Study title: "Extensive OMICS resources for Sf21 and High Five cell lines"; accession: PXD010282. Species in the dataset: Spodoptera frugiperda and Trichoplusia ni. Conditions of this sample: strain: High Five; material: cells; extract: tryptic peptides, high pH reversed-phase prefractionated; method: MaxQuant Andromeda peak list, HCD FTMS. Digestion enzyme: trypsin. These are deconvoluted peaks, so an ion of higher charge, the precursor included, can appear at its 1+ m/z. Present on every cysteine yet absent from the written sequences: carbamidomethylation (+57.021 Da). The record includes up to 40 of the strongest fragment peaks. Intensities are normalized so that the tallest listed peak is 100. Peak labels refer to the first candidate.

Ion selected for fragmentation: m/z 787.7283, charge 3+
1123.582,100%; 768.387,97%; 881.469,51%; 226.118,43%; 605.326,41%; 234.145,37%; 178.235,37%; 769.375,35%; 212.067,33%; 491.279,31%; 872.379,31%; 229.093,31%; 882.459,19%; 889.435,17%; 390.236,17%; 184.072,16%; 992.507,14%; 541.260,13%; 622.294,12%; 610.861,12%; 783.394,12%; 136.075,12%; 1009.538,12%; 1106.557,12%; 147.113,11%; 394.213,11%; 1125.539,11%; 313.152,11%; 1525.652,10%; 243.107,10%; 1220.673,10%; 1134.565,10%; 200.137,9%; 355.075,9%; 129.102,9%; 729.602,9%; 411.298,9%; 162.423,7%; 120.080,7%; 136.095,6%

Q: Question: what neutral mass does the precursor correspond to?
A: 2360.163 Da, found by subtracting 1.00728 from the m/z and multiplying the difference by 3.

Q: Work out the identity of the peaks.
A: y1 147.113, y2 234.145, y4 390.236, y5 491.279, y6 605.326, y7 768.387, y8 881.469, y9 1009.538, y10 1123.582, b2 229.093, b10 1125.539, y1-H2O 129.102, y9-NH3 992.507, y10-NH3 1106.557, b2-NH3 212.067, b6-H2O 622.294, internal PQ 226.118, internal NQ 243.107, internal PQS 313.152, internal PQSVE 541.260, Y immonium 136.075

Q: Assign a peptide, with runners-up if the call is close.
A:
  NNPQSVELENINQLYNTGVSK (0.99)

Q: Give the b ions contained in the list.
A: b2 and b10.

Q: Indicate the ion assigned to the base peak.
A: The annotation at m/z 1123.582 is y10, which stands for the last 10 residues (NQLYNTGVSK), charge 1+.

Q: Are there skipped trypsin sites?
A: No missed sites.

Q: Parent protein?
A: Exocyst complex component 7 (LOC118263296, A0A2H1X227, Spodoptera frugiperda), residues 129 to 149; number of other genes with the same peptide: 1.